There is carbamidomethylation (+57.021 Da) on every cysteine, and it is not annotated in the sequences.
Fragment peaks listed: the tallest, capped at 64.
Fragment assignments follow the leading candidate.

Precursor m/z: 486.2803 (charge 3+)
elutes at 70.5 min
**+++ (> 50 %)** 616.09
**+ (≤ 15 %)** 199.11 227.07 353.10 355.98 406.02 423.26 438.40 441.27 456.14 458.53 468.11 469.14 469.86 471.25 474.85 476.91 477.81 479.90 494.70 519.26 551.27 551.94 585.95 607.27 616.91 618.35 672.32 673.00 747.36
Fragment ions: y4 = 519.26; y6 = 747.36; y8^2+ = 494.70; y9^2+ = 551.27; y10^2+ = 616.09; y11^2+ = 672.32; b2 = 227.07; a2 = 199.11; a4 = 441.27
Rank 1: LLEILKEVENEK
Confidence: 99%
Mods: none; Elemental formula: C65H113N15O22; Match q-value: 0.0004; Measured neutral mass: 1455.819 Da

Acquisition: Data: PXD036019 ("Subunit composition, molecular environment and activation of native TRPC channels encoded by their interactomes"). Species listed for the study: Mus musculus and Rattus norvegicus. Conditions of this sample: material: brain plasma membrane-enriched fraction; extract: solubilised in ComplexioLyte CL-91. The protease used was trypsin. Fragment tolerance: 0.5 m/z.